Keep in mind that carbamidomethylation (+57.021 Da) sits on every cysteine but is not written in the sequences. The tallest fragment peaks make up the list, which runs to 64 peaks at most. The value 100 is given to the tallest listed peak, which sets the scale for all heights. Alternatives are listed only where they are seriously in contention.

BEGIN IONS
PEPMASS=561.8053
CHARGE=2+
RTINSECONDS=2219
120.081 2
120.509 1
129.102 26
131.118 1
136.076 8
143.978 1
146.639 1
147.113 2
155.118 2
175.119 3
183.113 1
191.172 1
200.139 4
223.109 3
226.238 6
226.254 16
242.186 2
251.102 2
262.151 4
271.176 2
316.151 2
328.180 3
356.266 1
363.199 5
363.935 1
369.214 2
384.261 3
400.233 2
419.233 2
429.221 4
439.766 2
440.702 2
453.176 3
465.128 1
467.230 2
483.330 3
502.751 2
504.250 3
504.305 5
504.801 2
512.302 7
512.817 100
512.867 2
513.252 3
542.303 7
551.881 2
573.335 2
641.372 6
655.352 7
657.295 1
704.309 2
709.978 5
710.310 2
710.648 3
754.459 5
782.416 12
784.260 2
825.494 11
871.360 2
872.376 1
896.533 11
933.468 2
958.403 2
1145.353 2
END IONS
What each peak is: y1 at 175.119, b2-NH3 at 183.113, b2 at 200.139, b3 at 271.176, a4 at 356.266, b4 at 384.261, y4-H3PO4 at 429.221, b5 at 483.330, precursor-H3PO4++ at 512.817, y5-H3PO4 at 542.303, y6-H3PO4 at 641.372, y7-H3PO4 at 754.459, y8-H3PO4 at 825.494, y9-H3PO4 at 896.533
ID: KAALVLNAS(ph)R
Conf.: 0.99
Next best: none
Mass error: +0.2 ppm | Share of listed intensity explained: 48% | Bonds covered: 5 of 9 | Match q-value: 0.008 | Observed mass: 1121.596 Da | Order not fixed by the main ion series: K1-A2, L6-S9

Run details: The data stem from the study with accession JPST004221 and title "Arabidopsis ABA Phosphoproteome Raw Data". The sample was obtained from Arabidopsis thaliana. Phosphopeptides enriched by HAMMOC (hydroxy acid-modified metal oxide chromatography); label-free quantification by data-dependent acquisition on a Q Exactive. Sample details: strain: Col-0; genotype: wild type; material: root; treatment: abscisic acid (ABA); dose: 50 µM; time: 0 min; extract: phosphopeptide enrichment (HAMMOC). The protease used was trypsin. The measurements used Q Exactive as the mass spectrometer and HCD for fragmentation.